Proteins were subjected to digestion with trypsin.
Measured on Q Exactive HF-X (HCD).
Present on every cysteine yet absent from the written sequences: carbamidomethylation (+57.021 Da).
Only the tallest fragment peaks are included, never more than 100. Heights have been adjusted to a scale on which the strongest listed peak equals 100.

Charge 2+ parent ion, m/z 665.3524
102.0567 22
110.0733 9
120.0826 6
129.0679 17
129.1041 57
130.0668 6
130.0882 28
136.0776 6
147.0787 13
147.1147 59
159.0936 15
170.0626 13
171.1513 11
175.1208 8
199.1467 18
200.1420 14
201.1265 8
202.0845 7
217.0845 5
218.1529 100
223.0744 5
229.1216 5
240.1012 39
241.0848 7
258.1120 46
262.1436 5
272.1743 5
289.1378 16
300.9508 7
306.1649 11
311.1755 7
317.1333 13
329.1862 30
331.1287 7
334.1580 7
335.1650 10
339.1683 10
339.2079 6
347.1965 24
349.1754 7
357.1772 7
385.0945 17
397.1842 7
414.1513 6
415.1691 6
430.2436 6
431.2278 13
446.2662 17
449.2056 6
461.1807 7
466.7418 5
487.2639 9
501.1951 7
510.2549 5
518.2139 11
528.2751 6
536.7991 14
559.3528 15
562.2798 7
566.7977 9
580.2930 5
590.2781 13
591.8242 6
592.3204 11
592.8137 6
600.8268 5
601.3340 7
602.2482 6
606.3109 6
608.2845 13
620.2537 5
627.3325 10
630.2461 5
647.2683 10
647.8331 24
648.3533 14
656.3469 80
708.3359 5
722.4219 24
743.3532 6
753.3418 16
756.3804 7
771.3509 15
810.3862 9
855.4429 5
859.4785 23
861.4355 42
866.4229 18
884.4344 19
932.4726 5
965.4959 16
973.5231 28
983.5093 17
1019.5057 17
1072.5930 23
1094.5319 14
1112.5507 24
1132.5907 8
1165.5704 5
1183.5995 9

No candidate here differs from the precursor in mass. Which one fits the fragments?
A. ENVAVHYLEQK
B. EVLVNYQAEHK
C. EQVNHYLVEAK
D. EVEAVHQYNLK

C, EQVNHYLVEAK. Matched b and y ions by option: 2 for A, 3 for B, 20 for C and 4 for D.

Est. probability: 99%
Assigned peaks: 147.1147 = y1, 218.1529 = y2, 347.1965 = y3, 446.2662 = y4, 559.3528 = y5, 722.4219 = y6, 859.4785 = y7, 430.2436 = y7²⁺, 973.5231 = y8, 487.2639 = y8²⁺, 1072.5930 = y9, 536.7991 = y9²⁺, 600.8268 = y10²⁺, 258.1120 = b2, 357.1772 = b3, 608.2845 = b5, 771.3509 = b6, 884.4344 = b7, 983.5093 = b8, 1112.5507 = b9, 1183.5995 = b10, 129.1041 = y1-H2O, 130.0882 = y1-NH3, 200.1420 = y2-H2O, 201.1265 = y2-NH3, 591.8242 = y10-H2O²⁺, 592.3204 = y10-NH3²⁺, 240.1012 = b2-H2O, 241.0848 = b2-NH3, 339.1683 = b3-H2O, 590.2781 = b5-H2O, 753.3418 = b6-H2O, 866.4229 = b7-H2O, 965.4959 = b8-H2O, 1094.5319 = b9-H2O, 1165.5704 = b10-H2O, 102.0567 = a1, 329.1862 = a3, 580.2930 = a5, 743.3532 = a6, 656.3469 = p-H2O²⁺, 229.1216 = int. VE, 110.0733 = Imm-H, 136.0776 = Imm-Y, 601.3340 = y10²⁺ M+1